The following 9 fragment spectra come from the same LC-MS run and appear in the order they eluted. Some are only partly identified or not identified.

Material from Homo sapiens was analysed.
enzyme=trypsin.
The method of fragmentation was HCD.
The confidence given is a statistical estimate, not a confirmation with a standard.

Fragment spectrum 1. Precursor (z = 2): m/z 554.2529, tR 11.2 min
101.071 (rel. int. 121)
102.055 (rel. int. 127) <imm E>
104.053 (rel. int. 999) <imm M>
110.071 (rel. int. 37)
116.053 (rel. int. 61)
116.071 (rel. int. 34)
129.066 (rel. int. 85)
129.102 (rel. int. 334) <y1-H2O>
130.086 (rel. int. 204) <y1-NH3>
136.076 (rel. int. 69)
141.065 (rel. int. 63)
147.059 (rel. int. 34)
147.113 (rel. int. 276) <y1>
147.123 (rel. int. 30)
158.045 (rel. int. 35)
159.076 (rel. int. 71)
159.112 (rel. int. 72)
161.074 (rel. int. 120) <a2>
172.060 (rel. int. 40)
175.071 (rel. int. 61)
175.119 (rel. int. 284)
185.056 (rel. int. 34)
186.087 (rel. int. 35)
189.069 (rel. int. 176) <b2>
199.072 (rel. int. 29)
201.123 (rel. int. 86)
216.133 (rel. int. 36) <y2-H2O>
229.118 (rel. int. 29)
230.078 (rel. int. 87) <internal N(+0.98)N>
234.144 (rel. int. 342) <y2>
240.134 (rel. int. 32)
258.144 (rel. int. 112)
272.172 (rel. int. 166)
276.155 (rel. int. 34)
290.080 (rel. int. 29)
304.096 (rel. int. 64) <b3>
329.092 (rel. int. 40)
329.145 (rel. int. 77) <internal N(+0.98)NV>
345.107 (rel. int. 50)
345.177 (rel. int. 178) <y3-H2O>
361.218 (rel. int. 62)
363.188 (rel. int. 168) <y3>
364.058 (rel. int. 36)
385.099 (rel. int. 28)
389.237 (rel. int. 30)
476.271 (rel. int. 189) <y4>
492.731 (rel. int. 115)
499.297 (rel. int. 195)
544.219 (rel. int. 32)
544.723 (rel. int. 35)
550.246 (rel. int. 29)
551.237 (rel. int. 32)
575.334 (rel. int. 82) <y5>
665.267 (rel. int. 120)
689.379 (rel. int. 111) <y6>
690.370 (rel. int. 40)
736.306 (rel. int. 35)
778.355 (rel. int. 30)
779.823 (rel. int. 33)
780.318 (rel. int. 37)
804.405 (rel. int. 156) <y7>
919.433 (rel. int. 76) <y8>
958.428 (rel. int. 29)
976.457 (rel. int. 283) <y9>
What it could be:
1. MGDN(+0.98)NVIESK	0.75
2. MGDNN(+0.98)VIESK	0.25
These differ only in where the modification sits.
Measured neutral mass: 1106.491 Da

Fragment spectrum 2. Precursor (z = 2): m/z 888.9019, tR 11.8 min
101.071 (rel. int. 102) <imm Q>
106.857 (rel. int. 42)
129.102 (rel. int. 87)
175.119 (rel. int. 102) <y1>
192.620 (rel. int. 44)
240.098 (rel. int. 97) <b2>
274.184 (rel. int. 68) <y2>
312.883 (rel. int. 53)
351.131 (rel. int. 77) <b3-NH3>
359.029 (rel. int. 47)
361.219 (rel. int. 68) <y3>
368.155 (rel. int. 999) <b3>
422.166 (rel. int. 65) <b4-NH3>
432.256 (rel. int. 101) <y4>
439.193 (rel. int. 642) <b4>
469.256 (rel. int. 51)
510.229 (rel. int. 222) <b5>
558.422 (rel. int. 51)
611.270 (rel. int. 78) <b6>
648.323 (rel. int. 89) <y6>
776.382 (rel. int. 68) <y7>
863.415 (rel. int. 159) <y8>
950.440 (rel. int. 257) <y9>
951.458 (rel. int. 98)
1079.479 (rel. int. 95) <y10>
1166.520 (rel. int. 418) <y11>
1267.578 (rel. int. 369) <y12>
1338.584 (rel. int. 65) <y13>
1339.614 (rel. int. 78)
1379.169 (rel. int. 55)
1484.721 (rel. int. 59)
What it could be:
1. (-17.03)-QQQAATSESSQSEASVR	0.99
Elemental formula: C69H113N23O32
Cleavages seen: 14 of 16
Measured neutral mass: 1775.789 Da

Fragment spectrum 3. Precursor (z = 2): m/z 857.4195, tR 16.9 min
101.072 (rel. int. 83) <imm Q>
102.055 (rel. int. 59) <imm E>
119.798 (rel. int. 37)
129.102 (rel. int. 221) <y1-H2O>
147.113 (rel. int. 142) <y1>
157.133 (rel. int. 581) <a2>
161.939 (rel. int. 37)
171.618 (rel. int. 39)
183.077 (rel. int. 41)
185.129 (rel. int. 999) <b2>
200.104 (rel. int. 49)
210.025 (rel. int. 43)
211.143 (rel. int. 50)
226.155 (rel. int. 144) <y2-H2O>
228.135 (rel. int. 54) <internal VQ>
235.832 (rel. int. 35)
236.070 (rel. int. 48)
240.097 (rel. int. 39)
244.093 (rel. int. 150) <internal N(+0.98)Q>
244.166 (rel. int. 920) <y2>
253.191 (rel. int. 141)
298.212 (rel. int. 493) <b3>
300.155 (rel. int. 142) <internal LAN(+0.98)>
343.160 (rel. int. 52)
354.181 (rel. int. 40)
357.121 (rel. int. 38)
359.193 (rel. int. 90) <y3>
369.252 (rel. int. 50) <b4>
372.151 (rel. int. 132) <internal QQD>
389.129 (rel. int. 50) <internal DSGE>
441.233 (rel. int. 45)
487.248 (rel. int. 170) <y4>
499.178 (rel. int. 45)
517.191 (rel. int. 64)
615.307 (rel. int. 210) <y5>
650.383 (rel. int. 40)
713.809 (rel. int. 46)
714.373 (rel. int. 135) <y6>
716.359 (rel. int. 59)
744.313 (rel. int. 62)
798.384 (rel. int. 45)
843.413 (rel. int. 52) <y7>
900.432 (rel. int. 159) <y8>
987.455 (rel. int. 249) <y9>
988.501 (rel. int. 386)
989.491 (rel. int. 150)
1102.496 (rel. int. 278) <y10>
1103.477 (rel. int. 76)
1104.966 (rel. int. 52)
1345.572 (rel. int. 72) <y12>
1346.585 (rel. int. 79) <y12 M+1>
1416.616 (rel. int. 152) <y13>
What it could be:
1. ALLAN(+0.98)QDSGEVQQDPK	0.65
2. ALLANQ(+0.98)DSGEVQQDPK	0.30
These differ only in where the modification sits.
Measured neutral mass: 1712.824 Da

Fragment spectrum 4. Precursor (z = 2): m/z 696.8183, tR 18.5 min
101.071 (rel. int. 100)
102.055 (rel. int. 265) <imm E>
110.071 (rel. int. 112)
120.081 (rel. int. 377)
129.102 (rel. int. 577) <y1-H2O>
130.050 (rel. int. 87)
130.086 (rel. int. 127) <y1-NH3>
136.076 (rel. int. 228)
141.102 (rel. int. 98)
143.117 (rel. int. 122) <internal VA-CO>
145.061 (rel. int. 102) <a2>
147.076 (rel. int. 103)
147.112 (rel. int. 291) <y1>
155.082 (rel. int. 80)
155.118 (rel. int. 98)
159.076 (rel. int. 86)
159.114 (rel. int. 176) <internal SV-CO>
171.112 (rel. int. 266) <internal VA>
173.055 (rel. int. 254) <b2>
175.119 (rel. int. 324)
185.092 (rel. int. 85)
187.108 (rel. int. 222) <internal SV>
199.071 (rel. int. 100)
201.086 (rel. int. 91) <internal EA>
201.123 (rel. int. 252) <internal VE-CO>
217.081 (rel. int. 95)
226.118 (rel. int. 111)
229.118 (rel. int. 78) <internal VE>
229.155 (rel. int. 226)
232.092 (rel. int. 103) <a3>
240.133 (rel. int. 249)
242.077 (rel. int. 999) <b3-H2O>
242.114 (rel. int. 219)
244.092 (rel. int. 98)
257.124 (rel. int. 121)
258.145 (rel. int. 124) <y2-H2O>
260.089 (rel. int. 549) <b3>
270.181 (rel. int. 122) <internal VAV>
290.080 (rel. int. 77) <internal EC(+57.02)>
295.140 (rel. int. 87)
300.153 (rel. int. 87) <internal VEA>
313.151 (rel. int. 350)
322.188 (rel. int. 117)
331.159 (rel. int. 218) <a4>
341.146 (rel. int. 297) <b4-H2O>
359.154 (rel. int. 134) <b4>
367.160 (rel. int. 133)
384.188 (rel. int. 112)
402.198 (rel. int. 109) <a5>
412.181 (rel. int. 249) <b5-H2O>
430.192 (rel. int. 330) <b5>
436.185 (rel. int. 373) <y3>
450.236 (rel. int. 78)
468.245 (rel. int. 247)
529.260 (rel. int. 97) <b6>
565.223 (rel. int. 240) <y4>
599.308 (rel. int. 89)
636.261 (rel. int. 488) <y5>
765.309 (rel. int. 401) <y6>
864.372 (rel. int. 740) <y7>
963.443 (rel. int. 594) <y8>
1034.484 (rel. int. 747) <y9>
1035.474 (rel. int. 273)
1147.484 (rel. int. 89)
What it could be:
1. N(+0.98)GSVAVVEAEC(+57.02)EK	0.99
Elemental formula: C56H93N15O24S
Cleavages seen: 10 of 12
Measured neutral mass: 1391.622 Da

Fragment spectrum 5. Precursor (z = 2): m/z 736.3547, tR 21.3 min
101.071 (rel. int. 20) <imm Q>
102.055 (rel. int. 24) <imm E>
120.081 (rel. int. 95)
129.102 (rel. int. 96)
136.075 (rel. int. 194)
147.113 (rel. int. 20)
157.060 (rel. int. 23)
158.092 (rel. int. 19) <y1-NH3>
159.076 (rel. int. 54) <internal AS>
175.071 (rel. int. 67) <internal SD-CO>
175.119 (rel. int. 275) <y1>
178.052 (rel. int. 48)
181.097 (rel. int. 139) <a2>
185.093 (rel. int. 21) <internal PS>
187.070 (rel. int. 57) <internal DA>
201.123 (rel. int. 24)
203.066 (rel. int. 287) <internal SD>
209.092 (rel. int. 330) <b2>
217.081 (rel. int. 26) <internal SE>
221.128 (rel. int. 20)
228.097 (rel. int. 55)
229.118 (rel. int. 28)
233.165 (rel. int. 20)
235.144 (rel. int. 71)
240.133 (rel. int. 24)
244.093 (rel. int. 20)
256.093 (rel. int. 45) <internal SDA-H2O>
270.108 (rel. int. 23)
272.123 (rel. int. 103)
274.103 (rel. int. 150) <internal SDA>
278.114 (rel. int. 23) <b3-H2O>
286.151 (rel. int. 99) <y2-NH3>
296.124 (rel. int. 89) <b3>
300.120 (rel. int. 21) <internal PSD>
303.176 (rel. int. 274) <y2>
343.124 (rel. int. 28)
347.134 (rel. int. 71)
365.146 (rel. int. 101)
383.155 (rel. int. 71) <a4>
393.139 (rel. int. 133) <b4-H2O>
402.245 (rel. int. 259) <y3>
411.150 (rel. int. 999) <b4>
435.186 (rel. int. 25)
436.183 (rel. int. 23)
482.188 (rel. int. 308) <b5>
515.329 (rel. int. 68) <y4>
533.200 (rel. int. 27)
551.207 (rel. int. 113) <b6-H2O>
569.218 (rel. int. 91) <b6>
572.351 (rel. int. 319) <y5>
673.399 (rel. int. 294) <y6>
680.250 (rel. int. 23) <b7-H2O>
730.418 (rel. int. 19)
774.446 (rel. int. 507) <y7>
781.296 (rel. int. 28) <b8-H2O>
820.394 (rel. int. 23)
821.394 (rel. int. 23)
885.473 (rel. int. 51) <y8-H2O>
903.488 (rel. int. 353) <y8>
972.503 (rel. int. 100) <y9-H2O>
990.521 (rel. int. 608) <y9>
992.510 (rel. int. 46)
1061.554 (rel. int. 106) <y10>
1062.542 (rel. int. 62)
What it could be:
1. (-17.03)-QPSDASETTGLVQR	0.99
Elemental formula: C60H98N18O25
Cleavages seen: 12 of 13
Measured neutral mass: 1470.695 Da

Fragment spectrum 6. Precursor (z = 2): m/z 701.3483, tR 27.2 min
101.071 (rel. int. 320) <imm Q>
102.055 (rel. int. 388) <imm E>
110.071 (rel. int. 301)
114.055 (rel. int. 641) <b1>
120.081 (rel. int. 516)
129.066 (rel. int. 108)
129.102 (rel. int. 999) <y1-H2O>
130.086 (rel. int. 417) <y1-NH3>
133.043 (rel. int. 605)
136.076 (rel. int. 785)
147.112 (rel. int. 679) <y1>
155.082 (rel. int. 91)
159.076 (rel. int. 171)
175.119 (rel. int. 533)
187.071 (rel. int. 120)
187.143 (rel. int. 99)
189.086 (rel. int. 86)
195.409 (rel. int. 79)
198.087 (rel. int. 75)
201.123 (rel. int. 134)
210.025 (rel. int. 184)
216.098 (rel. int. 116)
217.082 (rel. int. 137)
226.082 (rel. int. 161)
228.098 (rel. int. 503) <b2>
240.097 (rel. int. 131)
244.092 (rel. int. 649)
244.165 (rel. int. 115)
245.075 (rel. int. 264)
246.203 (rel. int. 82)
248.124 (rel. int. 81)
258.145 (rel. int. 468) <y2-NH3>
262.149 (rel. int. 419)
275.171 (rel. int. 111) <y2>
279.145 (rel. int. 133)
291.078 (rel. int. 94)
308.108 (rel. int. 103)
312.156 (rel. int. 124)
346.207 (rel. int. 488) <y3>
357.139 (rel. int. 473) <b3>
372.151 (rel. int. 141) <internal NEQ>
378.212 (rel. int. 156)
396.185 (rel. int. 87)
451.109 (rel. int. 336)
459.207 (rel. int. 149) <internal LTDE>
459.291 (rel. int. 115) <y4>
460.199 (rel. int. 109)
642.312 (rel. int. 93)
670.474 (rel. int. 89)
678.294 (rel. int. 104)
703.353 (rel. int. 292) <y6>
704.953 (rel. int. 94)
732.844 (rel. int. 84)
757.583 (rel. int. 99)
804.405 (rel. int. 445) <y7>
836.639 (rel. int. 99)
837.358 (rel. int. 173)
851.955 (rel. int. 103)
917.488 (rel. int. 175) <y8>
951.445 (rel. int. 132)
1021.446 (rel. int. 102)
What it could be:
1. (+42.01)-ANEQLTDELAQK	0.99
Elemental formula: C58H96N16O24
Cleavages seen: 10 of 11
Measured neutral mass: 1400.682 Da

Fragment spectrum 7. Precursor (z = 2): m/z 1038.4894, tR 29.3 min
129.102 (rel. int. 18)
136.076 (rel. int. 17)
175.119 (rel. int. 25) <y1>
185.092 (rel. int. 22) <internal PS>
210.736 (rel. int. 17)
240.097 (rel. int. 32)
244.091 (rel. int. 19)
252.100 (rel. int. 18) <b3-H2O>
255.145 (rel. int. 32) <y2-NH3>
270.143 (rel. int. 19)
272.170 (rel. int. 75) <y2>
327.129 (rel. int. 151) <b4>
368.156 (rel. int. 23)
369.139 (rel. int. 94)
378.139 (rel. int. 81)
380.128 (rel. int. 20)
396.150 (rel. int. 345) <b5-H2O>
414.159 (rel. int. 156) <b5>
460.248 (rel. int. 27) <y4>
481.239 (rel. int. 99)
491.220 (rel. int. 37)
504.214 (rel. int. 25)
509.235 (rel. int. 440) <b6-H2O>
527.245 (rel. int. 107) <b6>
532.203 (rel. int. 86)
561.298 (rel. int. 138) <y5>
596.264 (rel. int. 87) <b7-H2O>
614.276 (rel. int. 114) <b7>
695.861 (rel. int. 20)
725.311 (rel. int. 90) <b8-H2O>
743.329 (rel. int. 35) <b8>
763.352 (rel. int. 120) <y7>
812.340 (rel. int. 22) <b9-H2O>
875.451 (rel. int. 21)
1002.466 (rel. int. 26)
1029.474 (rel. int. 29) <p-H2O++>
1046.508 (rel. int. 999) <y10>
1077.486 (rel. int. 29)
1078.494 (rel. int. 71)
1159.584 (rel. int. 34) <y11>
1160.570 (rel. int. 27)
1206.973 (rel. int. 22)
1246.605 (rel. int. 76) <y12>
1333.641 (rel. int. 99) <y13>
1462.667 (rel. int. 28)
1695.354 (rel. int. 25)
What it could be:
1. (-17.03)-QGTGSLSESSIPSVSDTSTPR	0.99
Elemental formula: C84H138N24O37
Cleavages seen: 13 of 20
Measured neutral mass: 2074.964 Da

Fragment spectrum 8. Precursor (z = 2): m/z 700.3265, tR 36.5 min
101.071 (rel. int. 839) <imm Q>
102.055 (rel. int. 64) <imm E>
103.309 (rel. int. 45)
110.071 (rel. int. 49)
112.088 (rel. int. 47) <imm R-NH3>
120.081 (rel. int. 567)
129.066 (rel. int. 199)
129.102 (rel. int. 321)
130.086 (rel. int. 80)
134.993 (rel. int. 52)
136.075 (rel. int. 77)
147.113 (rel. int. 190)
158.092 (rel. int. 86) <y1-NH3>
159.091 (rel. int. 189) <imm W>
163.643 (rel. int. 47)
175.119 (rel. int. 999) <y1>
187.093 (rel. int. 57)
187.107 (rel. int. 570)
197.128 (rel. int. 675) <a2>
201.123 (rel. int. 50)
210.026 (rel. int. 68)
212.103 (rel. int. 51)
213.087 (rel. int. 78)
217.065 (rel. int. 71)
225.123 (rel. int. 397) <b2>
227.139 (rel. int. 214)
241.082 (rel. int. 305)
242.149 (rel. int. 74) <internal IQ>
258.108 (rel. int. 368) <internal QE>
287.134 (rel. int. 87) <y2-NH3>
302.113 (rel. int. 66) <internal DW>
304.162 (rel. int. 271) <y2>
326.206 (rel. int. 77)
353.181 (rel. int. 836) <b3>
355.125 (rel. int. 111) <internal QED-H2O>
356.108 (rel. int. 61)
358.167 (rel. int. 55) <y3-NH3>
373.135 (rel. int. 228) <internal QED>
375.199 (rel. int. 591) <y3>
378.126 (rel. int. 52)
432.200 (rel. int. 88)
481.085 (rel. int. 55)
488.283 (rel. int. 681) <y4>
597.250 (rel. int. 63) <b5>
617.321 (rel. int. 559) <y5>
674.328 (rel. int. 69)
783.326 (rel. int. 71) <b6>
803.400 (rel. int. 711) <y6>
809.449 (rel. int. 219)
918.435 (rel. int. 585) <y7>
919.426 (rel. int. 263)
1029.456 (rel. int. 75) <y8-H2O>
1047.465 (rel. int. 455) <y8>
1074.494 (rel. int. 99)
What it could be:
1. (-17.03)-QIQEDWELAER	0.99
Elemental formula: C61H90N16O22
Cleavages seen: 9 of 10
Measured neutral mass: 1398.638 Da

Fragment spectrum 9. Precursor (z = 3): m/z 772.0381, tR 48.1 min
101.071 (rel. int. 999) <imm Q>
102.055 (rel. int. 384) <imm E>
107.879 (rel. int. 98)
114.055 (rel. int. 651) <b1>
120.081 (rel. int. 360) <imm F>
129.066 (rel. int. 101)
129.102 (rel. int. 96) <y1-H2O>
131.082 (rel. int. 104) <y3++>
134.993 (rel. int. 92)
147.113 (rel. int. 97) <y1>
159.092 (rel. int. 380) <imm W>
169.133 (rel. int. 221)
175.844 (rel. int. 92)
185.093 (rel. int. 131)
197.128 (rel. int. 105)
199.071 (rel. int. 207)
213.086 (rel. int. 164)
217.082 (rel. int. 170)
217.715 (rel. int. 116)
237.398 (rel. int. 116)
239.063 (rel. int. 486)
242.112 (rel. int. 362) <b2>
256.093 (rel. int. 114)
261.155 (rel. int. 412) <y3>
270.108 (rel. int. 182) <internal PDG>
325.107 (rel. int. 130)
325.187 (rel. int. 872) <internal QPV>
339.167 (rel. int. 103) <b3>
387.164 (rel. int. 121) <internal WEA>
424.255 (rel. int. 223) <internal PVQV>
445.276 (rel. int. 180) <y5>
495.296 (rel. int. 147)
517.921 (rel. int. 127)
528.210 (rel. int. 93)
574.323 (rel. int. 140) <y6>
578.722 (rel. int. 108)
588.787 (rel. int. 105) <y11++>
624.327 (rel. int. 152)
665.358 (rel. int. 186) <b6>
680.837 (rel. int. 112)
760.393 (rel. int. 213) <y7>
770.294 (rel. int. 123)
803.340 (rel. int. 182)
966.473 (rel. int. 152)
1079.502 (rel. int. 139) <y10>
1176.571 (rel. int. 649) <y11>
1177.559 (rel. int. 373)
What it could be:
1. (+42.01)-AQPVQVAEGSEPDGFWEALGGK	0.99
Elemental formula: C103H152N26O35
Cleavages seen: 11 of 21
Measured neutral mass: 2313.092 Da